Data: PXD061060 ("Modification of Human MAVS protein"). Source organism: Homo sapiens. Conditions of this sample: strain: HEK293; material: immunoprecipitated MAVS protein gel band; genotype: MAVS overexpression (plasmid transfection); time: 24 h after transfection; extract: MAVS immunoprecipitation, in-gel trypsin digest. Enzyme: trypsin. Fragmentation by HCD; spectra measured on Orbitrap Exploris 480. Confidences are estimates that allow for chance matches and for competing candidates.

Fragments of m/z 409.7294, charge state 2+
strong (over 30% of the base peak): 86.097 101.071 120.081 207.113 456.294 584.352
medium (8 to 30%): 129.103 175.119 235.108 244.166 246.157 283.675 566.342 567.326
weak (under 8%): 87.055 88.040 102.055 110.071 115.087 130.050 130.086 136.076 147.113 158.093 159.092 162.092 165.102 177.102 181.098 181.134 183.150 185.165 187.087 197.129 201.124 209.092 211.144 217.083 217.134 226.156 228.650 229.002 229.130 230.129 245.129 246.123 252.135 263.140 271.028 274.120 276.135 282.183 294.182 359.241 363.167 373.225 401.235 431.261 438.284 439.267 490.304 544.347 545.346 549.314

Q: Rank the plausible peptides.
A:
1. SFQPLAR 98%

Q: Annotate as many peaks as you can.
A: 86.097: imm(L/I), 101.071: imm(Q), 120.081: imm(F), 158.093: y1-NH3, 175.119: y1, 183.150: internal PL-CO, 207.113: a2, 211.144: internal PL, 228.650: y4^2, 229.130: y2-NH3, 235.108: b2, 246.157: y2, 276.135: internal FQ, 282.183: internal PLA, 359.241: y3, 363.167: b3, 438.284: y4-H2O, 439.267: y4-NH3, 456.294: y4, 567.326: y5-NH3, 584.352: y5

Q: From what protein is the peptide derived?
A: Mitochondrial antiviral-signaling protein (MAVS, Q7Z434), residues 226 to 232 (not unique: other genes encoding it, 1).